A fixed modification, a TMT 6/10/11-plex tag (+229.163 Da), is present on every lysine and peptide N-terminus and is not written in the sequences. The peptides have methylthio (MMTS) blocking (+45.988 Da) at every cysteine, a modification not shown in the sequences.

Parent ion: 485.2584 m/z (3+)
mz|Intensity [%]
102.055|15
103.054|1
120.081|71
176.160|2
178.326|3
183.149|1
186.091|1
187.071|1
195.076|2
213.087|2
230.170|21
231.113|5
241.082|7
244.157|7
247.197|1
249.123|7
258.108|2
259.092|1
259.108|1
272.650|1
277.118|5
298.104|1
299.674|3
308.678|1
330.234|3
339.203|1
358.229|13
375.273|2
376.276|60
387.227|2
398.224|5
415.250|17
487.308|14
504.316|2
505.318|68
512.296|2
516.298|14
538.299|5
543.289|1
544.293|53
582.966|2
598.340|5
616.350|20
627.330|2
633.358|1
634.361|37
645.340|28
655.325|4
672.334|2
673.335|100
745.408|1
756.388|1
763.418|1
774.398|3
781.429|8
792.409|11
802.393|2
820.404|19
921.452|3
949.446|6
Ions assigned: 376.276 y1 +K, 505.318 y2 +Q(+0.98), 634.361 y3 +E, 781.429 y4 +F, 358.229 b1 +Q, 415.250 b2 +G, 544.293 b3 +E, 673.335 b4 +E, 820.404 b5 +F, 949.446 b6 +E, 487.308 y2-H2O, 616.350 y3-H2O, 308.678 y3-H2O^2, 763.418 y4-H2O, 398.224 b2-NH3, 655.325 b4-H2O, 802.393 b5-H2O, 330.234 a1, 516.298 a3, 645.340 a4, 792.409 a5, 921.452 a6, 187.071 int. GE, 241.082 int. EE-H2O, 249.123 int. EF-CO, 259.092 int. EE, 259.108 int. EF-H2O, 277.118 int. EF, 102.055 imm E, 120.081 imm F, 230.170 whole tag
Suggested sequence: QGEEFEQ(+0.98)K
How sure: 99%
Calculated mass: 1452.7502 Da | Precursor error: +2.2 ppm | Explained intensity: 90% | Cleavages seen: 7 of 7 | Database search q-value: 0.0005 | Source protein: Adenylate kinase isoenzyme 1 (Ak1, Q9R0Y5) | Location: 101-108 | Protein's organism: Mus musculus | Neutral mass: 1452.753 Da

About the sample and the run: Origin (species): Mus musculus. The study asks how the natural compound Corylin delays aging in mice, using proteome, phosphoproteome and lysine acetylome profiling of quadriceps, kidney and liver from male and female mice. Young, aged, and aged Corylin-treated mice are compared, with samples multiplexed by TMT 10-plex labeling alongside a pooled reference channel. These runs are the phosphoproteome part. The sample: strain: C57BL/6J; material: quadriceps muscle; extract: TiO2 phosphopeptide enrichment (acetyl-lysine flow-through); sex: male; mixed groups: young, aged, aged + Corylin, pooled reference. The protease used was trypsin. Data were collected on Orbitrap Fusion Lumos.